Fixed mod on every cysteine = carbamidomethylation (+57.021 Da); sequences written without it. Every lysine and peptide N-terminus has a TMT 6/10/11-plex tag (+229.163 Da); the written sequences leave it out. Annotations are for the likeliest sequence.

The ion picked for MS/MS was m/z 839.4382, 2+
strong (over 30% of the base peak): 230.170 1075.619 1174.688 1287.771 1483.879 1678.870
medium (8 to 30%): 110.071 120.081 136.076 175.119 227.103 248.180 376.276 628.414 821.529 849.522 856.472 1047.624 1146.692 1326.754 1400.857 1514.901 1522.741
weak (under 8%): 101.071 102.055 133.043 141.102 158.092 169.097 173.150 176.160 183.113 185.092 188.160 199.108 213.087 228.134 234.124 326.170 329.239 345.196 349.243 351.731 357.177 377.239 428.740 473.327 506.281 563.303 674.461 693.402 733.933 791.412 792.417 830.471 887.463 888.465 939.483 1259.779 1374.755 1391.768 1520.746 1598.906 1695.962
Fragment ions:
whole tag	230.170
y1	175.119
immonium F	120.081
immonium Y	136.076
b5 iso1	792.417
b5	791.412
y7	887.463
a1	349.243
b1	377.239
b2	506.281
b3	563.303
y1-NH3	158.092
immonium E	102.055
Interpretation: FEGIDFYTSITR
Posterior probability: 0.55
Precursor neutral mass: 1676.862 Da

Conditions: The sample under study is from Homo sapiens. Sample details: material: esophageal biopsy; multiplexed: Barrett's esophagus, paired adjacent normal and non-Barrett's control biopsies. Digested with trypsin. MS/MS acquired on Q Exactive HF-X. These are deconvoluted peaks, so an ion of higher charge, the precursor included, can appear at its 1+ m/z.